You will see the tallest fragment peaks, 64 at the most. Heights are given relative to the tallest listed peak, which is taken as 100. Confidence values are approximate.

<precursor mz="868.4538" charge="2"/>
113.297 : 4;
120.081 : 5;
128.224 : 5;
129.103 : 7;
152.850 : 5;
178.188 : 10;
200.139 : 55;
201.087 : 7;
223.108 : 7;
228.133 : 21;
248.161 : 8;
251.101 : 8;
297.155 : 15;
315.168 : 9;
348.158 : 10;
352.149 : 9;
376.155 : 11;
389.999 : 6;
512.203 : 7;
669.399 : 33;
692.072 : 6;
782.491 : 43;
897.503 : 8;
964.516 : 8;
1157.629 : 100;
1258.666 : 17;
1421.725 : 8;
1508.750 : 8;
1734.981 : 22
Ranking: {"NISYTPYDLPGNLLR": "very high"}
Formula: C79H122N20O24; Monoisotopic mass: 1734.8941 Da; Error: -0.6 ppm; Bond coverage: 7 of 14; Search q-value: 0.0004; Neutral mass: 1734.893 Da; Order not shown by the fragments: N1-I2, P6-Y7, P10-R15
Peak annotations:
200.14,a2
223.11,internal SY-CO
228.13,b2
251.10,internal SY
297.16,b3-H2O
315.17,b3
352.15,internal SYT
669.40,y6
782.49,y7
897.50,y8
1157.63,y10
1258.67,y11
1421.73,y12
1508.75,y13

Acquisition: Protein cleavage by trypsin. Recorded on Orbitrap Fusion Lumos.